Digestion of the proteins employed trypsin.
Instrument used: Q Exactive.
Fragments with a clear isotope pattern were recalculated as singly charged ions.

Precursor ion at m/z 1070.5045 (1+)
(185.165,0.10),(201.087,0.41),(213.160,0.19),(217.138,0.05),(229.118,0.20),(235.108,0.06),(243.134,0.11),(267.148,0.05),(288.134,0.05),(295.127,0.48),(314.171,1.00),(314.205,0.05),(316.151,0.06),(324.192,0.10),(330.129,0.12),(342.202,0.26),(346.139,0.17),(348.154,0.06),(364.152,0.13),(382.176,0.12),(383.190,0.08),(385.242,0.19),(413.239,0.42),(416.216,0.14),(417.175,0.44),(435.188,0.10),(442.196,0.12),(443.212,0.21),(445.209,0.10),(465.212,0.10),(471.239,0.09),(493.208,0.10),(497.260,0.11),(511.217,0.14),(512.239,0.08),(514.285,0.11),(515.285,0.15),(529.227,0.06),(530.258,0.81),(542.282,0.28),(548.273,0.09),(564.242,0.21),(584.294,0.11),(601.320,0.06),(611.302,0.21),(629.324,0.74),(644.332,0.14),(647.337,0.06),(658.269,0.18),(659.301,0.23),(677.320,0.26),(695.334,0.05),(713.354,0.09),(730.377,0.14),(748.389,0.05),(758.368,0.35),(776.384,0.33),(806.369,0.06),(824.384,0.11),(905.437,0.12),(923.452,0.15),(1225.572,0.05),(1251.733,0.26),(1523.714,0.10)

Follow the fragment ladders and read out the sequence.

Taking the precursor at m/z 1070.5045 with its charge of 1+, we get a neutral mass of 1069.497 Da.

For the y series, read from the C-terminus and start from water plus a proton (19.018):
y2 295.127: +276.109 = a gap consistent with E + F
y3 442.196: +147.069 = F
y4 529.227: +87.031 = S
y5 658.269: +129.042 = E
Remaining mass between the last y ion and MH+: 412.24 = a gap (residues unknown)

Reading the b ions from the N-terminus, with a proton (1.007) as the start:
b2 201.087: +200.080 = a gap consistent with A + E
b3 314.171: +113.084 = L/I
b4 413.239: +99.068 = V
b5 542.282: +129.043 = E
b7 776.384: +234.102 = a gap consistent with A + Y, or F + S, or H + P
b8 923.452: +147.068 = F
Difference between MH+ less water and the last b ion: 129.04 = E

What the steps support is [200.080]LVESFFE; they leave the rest open. Mass does not tell L from I, so L stands for either.

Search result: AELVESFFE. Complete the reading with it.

The gap of 200.080 is AE, calculated 200.080.
Peptide mass: 1069.497 Da (calculated).

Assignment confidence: very strong
Interpreted peaks: {"295.127": "y2", "442.196": "y3", "529.227": "y4", "658.269": "y5", "201.087": "b2", "314.171": "b3", "413.239": "b4", "542.282": "b5", "776.384": "b7", "923.452": "b8", "511.217": "y4-H2O", "611.302": "b6-H2O", "758.368": "b7-H2O", "905.437": "b8-H2O", "385.242": "a4", "514.285": "a5", "748.389": "a7", "185.165": "int(LV-CO)", "213.160": "int(LV)", "229.118": "int(VE)", "235.108": "int(SF)", "243.134": "int(EL)", "316.151": "int(VES)", "324.192": "int(ELV-H2O)", "342.202": "int(ELV)", "346.139": "int(ESF-H2O)", "364.152": "int(ESF)", "382.176": "int(SFF)"}